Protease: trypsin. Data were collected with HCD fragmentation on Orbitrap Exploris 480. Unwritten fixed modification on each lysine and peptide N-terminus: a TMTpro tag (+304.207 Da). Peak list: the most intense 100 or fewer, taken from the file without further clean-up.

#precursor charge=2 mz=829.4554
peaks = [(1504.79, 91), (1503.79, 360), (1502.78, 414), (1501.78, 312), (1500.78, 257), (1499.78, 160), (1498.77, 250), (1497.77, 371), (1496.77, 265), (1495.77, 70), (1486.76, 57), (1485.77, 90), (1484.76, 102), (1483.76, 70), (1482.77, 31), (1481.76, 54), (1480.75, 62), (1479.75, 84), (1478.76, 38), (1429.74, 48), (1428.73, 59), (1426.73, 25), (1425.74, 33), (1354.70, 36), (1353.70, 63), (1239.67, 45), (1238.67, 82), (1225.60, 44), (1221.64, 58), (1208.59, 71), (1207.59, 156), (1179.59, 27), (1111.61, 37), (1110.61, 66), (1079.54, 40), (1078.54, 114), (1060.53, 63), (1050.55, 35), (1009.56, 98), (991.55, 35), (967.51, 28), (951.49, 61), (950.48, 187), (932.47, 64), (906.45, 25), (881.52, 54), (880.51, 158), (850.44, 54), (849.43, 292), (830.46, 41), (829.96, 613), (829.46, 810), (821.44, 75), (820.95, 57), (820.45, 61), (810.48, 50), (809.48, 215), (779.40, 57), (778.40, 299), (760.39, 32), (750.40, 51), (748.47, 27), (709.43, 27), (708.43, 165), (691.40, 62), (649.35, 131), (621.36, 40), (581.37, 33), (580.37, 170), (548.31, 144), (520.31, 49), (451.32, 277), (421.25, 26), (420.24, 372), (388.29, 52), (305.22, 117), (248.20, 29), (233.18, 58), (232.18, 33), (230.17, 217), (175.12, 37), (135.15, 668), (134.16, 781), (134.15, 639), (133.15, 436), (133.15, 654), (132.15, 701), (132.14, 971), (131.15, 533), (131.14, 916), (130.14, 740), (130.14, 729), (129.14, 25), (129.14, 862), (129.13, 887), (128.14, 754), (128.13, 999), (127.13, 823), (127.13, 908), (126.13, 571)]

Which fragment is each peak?
y1 +K = 451.32 | y2 +E = 580.37 | y3 +Q = 708.43 | y4 +T = 809.48 | y5 +A = 880.51 | y6 +E = 1009.56 | y7 +T = 1110.61 | y8 +Q = 1238.67 | b1 +D = 420.24 | b2 +Q = 548.31 | b3 +T = 649.35 | b4 +E = 778.40 | b5 +A = 849.43 | b6 +T = 950.48 | b7 +Q = 1078.54 | b8 +E = 1207.59 | y3-NH3 = 691.40 | y6-H2O = 991.55 | y8-NH3 = 1221.64 | b4-H2O = 760.39 | b6-H2O = 932.47 | b7-H2O = 1060.53 | a2 = 520.31 | a3 = 621.36 | a4 = 750.40 | a5 = 821.44 | a7 = 1050.55 | a8 = 1179.59 | precursor-H2O++ = 820.45 | precursor++ = 829.46 | tag ion = 305.22 | tag reporter = 126.13 | tag reporter = 127.13 | tag reporter = 127.13 | tag reporter = 128.13 | tag reporter = 128.14 | tag reporter = 129.13 | tag reporter = 129.14 | tag reporter = 129.14 | tag reporter = 130.14 | tag reporter = 130.14 | tag reporter = 131.14 | tag reporter = 131.15 | tag reporter = 132.14 | tag reporter = 132.15 | tag reporter = 133.15 | tag reporter = 133.15 | tag reporter = 134.15 | tag reporter = 134.16 | tag reporter = 135.15 | b1 13C = 421.25 | y2 13C = 581.37 | y3 13C = 709.43 | b4 13C = 779.40 | y4 13C = 810.48 | precursor-H2O++ 13C = 820.95 | precursor++ 13C = 829.96 | precursor++ 13C2 = 830.46 | b5 13C = 850.44 | y5 13C = 881.52 | b6 13C = 951.49 | b7 13C = 1079.54 | y7 13C = 1111.61 | b8 13C = 1208.59 | y8 13C = 1239.67

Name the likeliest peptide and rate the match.
#1 DQTEATQEK - confident, 99%

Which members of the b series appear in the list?
b1, b2, b3, b4, b5, b6, b7 and b8.

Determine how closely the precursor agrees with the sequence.
The error is +8.8 ppm relative to the theoretical m/z of 829.4481.